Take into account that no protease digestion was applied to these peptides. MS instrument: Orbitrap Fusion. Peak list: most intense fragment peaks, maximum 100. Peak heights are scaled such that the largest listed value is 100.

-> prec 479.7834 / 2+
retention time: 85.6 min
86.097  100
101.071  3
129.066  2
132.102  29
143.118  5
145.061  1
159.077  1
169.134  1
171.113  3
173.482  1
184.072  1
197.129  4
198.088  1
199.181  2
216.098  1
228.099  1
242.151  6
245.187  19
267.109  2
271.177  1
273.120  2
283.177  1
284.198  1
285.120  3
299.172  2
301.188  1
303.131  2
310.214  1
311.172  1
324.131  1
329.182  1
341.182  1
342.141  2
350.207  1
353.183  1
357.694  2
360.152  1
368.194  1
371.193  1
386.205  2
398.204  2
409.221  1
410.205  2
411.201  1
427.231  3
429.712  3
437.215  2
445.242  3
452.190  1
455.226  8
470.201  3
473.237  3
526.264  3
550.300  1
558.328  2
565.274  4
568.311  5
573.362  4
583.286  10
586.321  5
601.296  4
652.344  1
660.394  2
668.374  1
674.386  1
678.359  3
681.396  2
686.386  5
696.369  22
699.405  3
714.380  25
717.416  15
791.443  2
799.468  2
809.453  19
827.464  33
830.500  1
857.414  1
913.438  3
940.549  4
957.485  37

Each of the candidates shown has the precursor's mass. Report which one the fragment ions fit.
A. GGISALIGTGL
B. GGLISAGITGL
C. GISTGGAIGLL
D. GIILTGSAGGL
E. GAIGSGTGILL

(E)
Matching b and y ions: 4 for A, 2 for B, 6 for C, 4 for D and 13 for E.

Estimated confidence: 99%
Marked peaks:
132.102	y1
245.187	y2
573.362	y6
660.394	y7
717.416	y8
830.500	y9
129.066	b2
242.151	b3
299.172	b4
386.205	b5
601.296	b8
714.380	b9
827.464	b10
699.405	y8-18
368.194	b5-18
526.264	b7-18
583.286	b8-18
696.369	b9-18
809.453	b10-18
101.071	a2
271.177	a4
686.386	a9
799.468	a10
143.118	int. IG-28
145.061	int. GS
159.077	int. GT
171.113	int. IG
198.088	int. GTG-18
216.098	int. GTG
284.198	int. GIL
303.131	int. GSGT
329.182	int. AIGS
86.097	immonium L/I